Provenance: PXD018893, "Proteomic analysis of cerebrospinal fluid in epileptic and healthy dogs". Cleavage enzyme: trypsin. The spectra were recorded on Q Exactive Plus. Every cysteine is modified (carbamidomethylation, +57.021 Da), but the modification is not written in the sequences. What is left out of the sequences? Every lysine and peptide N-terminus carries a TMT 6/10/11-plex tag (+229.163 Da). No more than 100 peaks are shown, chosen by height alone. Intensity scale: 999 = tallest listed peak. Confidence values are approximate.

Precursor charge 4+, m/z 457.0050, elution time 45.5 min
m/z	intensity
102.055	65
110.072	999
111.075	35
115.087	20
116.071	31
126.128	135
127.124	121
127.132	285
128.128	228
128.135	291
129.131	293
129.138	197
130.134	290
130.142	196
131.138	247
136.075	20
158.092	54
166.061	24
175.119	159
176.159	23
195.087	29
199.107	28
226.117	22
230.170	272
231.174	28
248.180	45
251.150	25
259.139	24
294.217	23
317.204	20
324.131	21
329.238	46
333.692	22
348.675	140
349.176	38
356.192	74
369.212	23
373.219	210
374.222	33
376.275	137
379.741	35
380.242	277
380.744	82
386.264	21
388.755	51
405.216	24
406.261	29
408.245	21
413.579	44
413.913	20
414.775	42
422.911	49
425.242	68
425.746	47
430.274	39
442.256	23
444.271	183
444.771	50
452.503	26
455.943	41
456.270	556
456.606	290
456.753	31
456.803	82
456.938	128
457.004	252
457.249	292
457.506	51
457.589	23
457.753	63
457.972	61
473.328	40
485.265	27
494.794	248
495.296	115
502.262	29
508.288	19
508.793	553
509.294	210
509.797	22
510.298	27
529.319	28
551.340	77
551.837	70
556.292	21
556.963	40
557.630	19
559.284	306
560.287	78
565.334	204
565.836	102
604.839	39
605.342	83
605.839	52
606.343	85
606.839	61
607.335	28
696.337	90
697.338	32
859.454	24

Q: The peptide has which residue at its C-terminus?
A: Arginine, symbol R.

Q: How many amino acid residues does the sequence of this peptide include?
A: 12 residues long.

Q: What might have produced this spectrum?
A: KGDQELHGEPTR 99%

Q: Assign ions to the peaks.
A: 175.119 y1; 373.219 y3; 502.262 y4; 559.284 y5; 696.337 y6; 348.675 y6 2+; 405.216 y7 2+; 294.217 b1 2+; 380.242 b3 2+; 444.271 b4 2+; 508.793 b5 2+; 565.334 b6 2+; 422.911 b7 3+; 158.092 y1-NH3; 259.139 y2-NH3; 356.192 y3-NH3; 452.503 prec-H2O 4+; 457.004 prec 4+; 195.087 internal HG; 199.107 internal PT; 251.150 internal LH; 324.131 internal HGE; 102.055 immonium E; 110.072 immonium H; 230.170 tag ion; 126.128 reporter; 127.124 reporter; 127.132 reporter; 128.128 reporter; 128.135 reporter; 129.131 reporter; 129.138 reporter; 130.134 reporter; 130.142 reporter; 131.138 reporter; 111.075 immonium H M+1; 231.174 tag ion M+1; 349.176 y6 2+ M+1; 374.222 y3 M+1; 380.744 b3 2+ M+1; 444.771 b4 2+ M+1; 509.294 b5 2+ M+1; 509.797 b5 2+ M+2; 510.298 b5 2+ M+3; 560.287 y5 M+1; 565.836 b6 2+ M+1; 697.338 y6 M+1

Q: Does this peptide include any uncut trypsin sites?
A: 1 altogether: after K1.

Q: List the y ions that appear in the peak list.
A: y1, y3, y4, y5, y6 and y7.

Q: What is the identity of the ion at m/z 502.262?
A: The ion y4 accounts for m/z 502.262: the last 4 residues (EPTR), charge 1+.